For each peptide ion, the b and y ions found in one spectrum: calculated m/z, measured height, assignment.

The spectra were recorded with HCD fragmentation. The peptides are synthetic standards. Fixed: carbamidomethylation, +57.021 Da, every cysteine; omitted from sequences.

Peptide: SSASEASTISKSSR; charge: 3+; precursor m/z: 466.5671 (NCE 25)
1) 175.071 (20) <b2>
2) 175.119 (1) <y1>
3) 239.143 (1) <y4^2+>
4) 246.108 (2) <b3>
5) 262.151 (1) <y2>
6) 282.659 (1) <y5^2+>
7) 333.140 (2) <b4>
8) 339.201 (1) <y6^2+>
9) 349.183 (3) <y3>
10) 389.725 (2) <y7^2+>
11) 433.241 (6) <y8^2+>
12) 462.183 (1) <b5>
13) 468.759 (21) <y9^2+>
14) 477.278 (2) <y4>
15) 533.280 (23) <y10^2+>
16) 564.310 (8) <y5>
17) 576.796 (78) <y11^2+>
18) 612.315 (100) <y12^2+>
19) 655.831 (14) <y13^2+>
20) 677.394 (3) <y6>
21) 778.442 (3) <y7>
22) 865.474 (5) <y8>
23) 936.511 (2) <y9>
24) 1065.553 (1) <y10>

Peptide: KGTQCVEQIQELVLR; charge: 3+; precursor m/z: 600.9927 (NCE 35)
1) 175.119 (35) <y1>
2) 186.124 (1) <b2>
3) 288.134 (8) <b5^2+>
4) 288.203 (25) <y2>
5) 337.668 (2) <b6^2+>
6) 379.232 (2) <y6^2+>
7) 387.271 (29) <y3>
8) 402.189 (13) <b7^2+>
9) 415.230 (10) <b4>
10) 466.219 (3) <b8^2+>
11) 500.355 (54) <y4>
12) 575.261 (26) <b5>
13) 629.398 (85) <y5>
14) 651.311 (2) <b11^2+>
15) 674.329 (49) <b6>
16) 757.457 (100) <y6>
17) 803.372 (48) <b7>
18) 870.541 (32) <y7>
19) 931.430 (68) <b8>
20) 998.599 (10) <y8>
21) 1044.514 (16) <b9>
22) 1127.642 (5) <y9>

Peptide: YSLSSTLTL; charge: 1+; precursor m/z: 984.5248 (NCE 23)
1) 233.150 (10) <y2>
2) 251.103 (2) <b2>
3) 346.234 (4) <y3>
4) 364.187 (5) <b3>
5) 447.281 (9) <y4>
6) 451.219 (19) <b4>
7) 538.251 (11) <b5>
8) 639.298 (41) <b6>
9) 752.383 (100) <b7>
10) 821.461 (2) <y8>
11) 853.430 (62) <b8>

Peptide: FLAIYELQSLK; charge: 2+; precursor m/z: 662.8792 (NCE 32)
1) 147.113 (5) <y1>
2) 261.160 (57) <b2>
3) 332.197 (100) <b3>
4) 347.229 (7) <y3>
5) 359.211 (5) <y6^2+>
6) 445.281 (13) <b4>
7) 588.372 (21) <y5>
8) 717.414 (8) <y6>
9) 880.477 (30) <y7>
10) 993.562 (13) <y8>
11) 1064.599 (29) <y9>
12) 1177.683 (2) <y10>

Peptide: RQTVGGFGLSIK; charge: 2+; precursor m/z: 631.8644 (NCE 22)
1) 147.113 (56) <y1>
2) 260.197 (21) <y2>
3) 347.229 (30) <y3>
4) 485.283 (14) <b4>
5) 502.270 (19) <b10^2+>
6) 746.394 (19) <b7>
7) 916.500 (36) <b9>
8) 1003.532 (69) <b10>
9) 1116.616 (100) <b11>

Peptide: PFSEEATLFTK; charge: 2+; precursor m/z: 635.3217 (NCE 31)
1) 147.113 (26) <y1>
2) 245.128 (44) <b2>
3) 248.160 (19) <y2>
4) 332.160 (9) <b3>
5) 395.229 (16) <y3>
6) 508.313 (10) <y4>
7) 609.361 (13) <y5>
8) 680.398 (13) <y6>
9) 809.440 (15) <y7>
10) 938.483 (10) <y8>
11) 1025.515 (100) <y9>
12) 1172.583 (30) <y10>

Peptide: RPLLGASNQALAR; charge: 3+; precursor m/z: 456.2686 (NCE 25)
1) 175.119 (11) <y1>
2) 180.124 (2) <y3^2+>
3) 184.126 (1) <b3^2+>
4) 215.642 (1) <y4^2+>
5) 240.668 (1) <b4^2+>
6) 246.156 (33) <y2>
7) 254.161 (5) <b2>
8) 269.179 (6) <b5^2+>
9) 279.672 (4) <y5^2+>
10) 304.698 (15) <b6^2+>
11) 336.693 (5) <y6^2+>
12) 348.214 (8) <b7^2+>
13) 359.240 (76) <y3>
14) 367.245 (22) <b3>
15) 380.209 (4) <y7^2+>
16) 405.235 (20) <b8^2+>
17) 415.728 (1) <y8^2+>
18) 430.277 (100) <y4>
19) 444.238 (1) <y9^2+>
20) 469.264 (29) <b9^2+>
21) 480.329 (22) <b4>
22) 500.780 (1) <y10^2+>
23) 504.783 (10) <b10^2+>
24) 537.351 (42) <b5>
25) 557.322 (1) <y11^2+>
26) 558.336 (32) <y5>
27) 561.325 (1) <b11^2+>
28) 596.844 (1) <b12^2+>
29) 608.388 (53) <b6>
30) 672.379 (12) <y6>
31) 695.420 (23) <b7>
32) 759.411 (6) <y7>
33) 809.463 (13) <b8>
34) 830.448 (1) <y8>
35) 887.469 (2) <y9>
36) 937.521 (2) <b9>
37) 1008.559 (2) <b10>

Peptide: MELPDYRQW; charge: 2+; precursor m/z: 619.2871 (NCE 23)
1) 205.097 (8) <y1>
2) 261.090 (65) <b2>
3) 333.156 (1) <y2>
4) 374.174 (33) <b3>
5) 432.704 (24) <y6^2+>
6) 471.227 (1) <b4>
7) 489.246 (37) <y7^2+>
8) 517.242 (2) <b8^2+>
9) 652.320 (10) <y4>
10) 749.317 (1) <b6>
11) 767.347 (4) <y5>
12) 864.400 (100) <y6>
13) 905.419 (2) <b7>
14) 977.484 (21) <y7>
15) 1033.477 (5) <b8>
16) 1106.526 (4) <y8>

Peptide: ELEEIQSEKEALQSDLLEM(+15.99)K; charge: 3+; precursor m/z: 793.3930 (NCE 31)
1) 147.113 (12) <y1>
2) 243.134 (59) <b2>
3) 294.148 (62) <y2>
4) 372.177 (39) <b3>
5) 423.191 (32) <y3>
6) 501.219 (34) <b4>
7) 536.275 (40) <y4>
8) 608.291 (6) <b10^2+>
9) 614.303 (14) <b5>
10) 643.809 (2) <b11^2+>
11) 649.359 (34) <y5>
12) 710.871 (15) <y12^2+>
13) 742.362 (3) <b6>
14) 764.380 (21) <b13^2+>
15) 764.386 (21) <y6>
16) 775.393 (9) <y13^2+>
17) 818.909 (36) <y14^2+>
18) 829.394 (2) <b7>
19) 851.418 (100) <y7>
20) 865.410 (11) <b15^2+>
21) 882.938 (29) <y15^2+>
22) 921.952 (2) <b16^2+>
23) 939.480 (30) <y16^2+>
24) 979.477 (50) <y8>
25) 1004.001 (18) <y17^2+>
26) 1068.522 (29) <y18^2+>
27) 1092.561 (22) <y9>
28) 1116.533 (3) <b19^2+>
29) 1163.598 (16) <y10>
30) 1215.574 (9) <b10>
31) 1286.611 (19) <b11>
32) 1292.640 (12) <y11>
33) 1399.695 (3) <b12>

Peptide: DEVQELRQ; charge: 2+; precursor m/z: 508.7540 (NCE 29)
1) 147.076 (15) <y1>
2) 245.077 (100) <b2>
3) 303.178 (17) <y2>
4) 337.185 (6) <y5^2+>
5) 344.145 (14) <b3>
6) 386.719 (19) <y6^2+>
7) 416.262 (25) <y3>
8) 435.719 (1) <b7^2+>
9) 472.204 (2) <b4>
10) 545.304 (53) <y4>
11) 601.246 (4) <b5>
12) 673.363 (97) <y5>
13) 714.330 (1) <b6>
14) 772.431 (44) <y6>
15) 870.432 (8) <b7>

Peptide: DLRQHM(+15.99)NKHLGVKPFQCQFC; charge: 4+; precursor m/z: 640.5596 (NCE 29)
1) 179.048 (100) <y1>
2) 229.118 (2) <b2>
3) 326.117 (17) <y2>
4) 385.219 (2) <b3>
5) 430.556 (2) <b10^3+>
6) 513.278 (1) <b4>
7) 520.259 (7) <b8^2+>
8) 525.284 (3) <b13^3+>
9) 588.788 (3) <b9^2+>
10) 606.658 (1) <b15^3+>
11) 645.330 (10) <b10^2+>
12) 649.344 (8) <b16^3+>
13) 650.337 (4) <b5>
14) 673.841 (2) <b11^2+>
15) 702.688 (8) <b17^3+>
16) 723.375 (10) <b12^2+>
17) 745.374 (22) <b18^3+>
18) 787.423 (5) <b13^2+>
19) 794.397 (13) <b19^3+>
20) 1039.510 (2) <b8>

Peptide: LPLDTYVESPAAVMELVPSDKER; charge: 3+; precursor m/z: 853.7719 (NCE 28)
1) 175.119 (5) <y1>
2) 211.144 (16) <b2>
3) 304.162 (1) <y2>
4) 324.228 (6) <b3>
5) 366.188 (14) <y6^2+>
6) 415.722 (4) <y7^2+>
7) 432.257 (8) <y3>
8) 439.255 (10) <b4>
9) 472.264 (3) <y8^2+>
10) 536.785 (3) <y9^2+>
11) 540.303 (7) <b5>
12) 602.306 (8) <y10^2+>
13) 634.315 (3) <y5>
14) 651.840 (3) <y11^2+>
15) 687.358 (3) <y12^2+>
16) 703.366 (7) <b6>
17) 731.368 (100) <y6>
18) 771.403 (9) <y14^2+>
19) 802.435 (7) <b7>
20) 814.919 (10) <y15^2+>
21) 830.437 (25) <y7>
22) 879.441 (14) <y16^2+>
23) 928.975 (15) <y17^2+>
24) 931.477 (6) <b8>
25) 943.521 (14) <y8>
26) 1010.506 (11) <y18^2+>
27) 1018.509 (6) <b9>
28) 1061.030 (7) <y19^2+>
29) 1072.563 (12) <y9>
30) 1118.544 (9) <y20^2+>
31) 1175.086 (8) <y21^2+>
32) 1186.599 (6) <b11>
33) 1203.604 (13) <y10>
34) 1223.612 (2) <y22^2+>
35) 1257.636 (13) <b12>
36) 1302.672 (3) <y11>
37) 1356.705 (8) <b13>
38) 1541.799 (1) <y14>
39) 1616.788 (2) <b15>